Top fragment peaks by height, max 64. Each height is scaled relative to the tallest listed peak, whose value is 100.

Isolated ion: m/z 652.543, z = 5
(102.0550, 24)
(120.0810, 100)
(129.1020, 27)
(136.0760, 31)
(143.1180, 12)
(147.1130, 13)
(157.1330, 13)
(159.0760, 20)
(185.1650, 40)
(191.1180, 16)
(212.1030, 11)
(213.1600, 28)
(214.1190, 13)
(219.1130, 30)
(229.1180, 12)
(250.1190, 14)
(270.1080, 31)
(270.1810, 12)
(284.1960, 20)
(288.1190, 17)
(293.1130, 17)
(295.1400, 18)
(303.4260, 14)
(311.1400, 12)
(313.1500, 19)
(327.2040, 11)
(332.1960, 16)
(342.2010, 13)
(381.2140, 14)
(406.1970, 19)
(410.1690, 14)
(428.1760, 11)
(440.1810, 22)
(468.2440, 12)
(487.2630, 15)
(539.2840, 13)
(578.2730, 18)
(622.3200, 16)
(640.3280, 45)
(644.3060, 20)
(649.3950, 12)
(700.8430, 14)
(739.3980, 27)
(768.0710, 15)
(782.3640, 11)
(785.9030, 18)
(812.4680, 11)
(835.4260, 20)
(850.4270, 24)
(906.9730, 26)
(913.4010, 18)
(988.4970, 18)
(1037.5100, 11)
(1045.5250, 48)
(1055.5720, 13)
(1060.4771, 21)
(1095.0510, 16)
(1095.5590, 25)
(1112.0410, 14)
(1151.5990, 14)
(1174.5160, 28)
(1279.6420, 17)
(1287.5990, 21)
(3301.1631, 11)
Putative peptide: VLDPNTVFALVNYISFK[Carboxymethyl]GKWEKPFEMK
Certainty: less likely
Other candidates: none
Peak identities: 120.0810 imm F | 1045.5250 y16 2+ | 640.3280 b6 | 185.1650 a2 | 136.0760 imm Y | 213.1600 b2 | 129.1020 y1-H2O | 739.3980 b7 | 906.9730 y14 2+ | 1095.5590 y17 2+ isotope | 850.4270 y13 2+ | 102.0550 imm E | 284.1960 int ALV | 313.1500 int PNT | 295.1400 int PNT-H2O | 988.4970 y15 2+ | 1279.6420 y10 | 622.3200 b6-H2O | 332.1960 int FAL | 1095.0510 y17 2+ | 768.0710 y18 3+ | 1151.5990 y18 2+ | 147.1130 y1 | 539.2840 b5 | 428.1760 int DPNT | 327.2040 int LVN

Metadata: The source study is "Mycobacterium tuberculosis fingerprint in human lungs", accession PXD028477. Species listed for the study: Homo sapiens and Mycobacterium tuberculosis H37Rv. Experimental condition: material: exhaled breath condensate; extract: total protein, trypsin digest. Digestion protease: trypsin. The instrument used was Q Exactive HF-X.